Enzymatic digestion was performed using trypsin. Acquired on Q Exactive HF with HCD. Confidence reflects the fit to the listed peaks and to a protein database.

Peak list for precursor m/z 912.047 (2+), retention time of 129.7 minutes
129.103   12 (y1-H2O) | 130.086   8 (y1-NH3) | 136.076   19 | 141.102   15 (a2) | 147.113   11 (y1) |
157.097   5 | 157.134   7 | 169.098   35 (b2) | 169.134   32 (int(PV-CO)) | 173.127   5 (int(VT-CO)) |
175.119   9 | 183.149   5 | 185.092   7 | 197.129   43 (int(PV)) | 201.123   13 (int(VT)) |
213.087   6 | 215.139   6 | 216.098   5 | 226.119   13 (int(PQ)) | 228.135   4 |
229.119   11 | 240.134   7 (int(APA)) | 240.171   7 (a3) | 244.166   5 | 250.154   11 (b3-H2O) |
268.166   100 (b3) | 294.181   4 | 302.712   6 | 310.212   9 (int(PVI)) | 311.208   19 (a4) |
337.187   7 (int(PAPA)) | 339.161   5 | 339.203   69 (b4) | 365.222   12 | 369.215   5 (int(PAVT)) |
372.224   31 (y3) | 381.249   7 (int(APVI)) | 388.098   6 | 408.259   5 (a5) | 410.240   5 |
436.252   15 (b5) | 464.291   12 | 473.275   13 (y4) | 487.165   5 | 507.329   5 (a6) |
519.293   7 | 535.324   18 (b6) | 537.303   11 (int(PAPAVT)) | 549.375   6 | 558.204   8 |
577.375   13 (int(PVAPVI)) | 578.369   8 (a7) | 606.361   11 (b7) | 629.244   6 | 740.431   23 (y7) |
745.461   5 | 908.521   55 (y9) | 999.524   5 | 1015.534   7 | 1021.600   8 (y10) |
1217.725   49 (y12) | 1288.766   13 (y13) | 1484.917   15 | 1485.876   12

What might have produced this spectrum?
APVAPVAPVIPAPAVTPQK - 99%

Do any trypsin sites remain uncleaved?
There are none.

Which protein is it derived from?
Calpain clp-4 (clp-4, Q8IAA9, Caenorhabditis elegans), residues 190 to 208.

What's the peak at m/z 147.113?
mz=147.113; ion=y1; description=the last residue (K), charge 1+

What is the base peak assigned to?
m/z 268.166 is assigned as b3, that is, the first 3 residues (APV), charge 1+.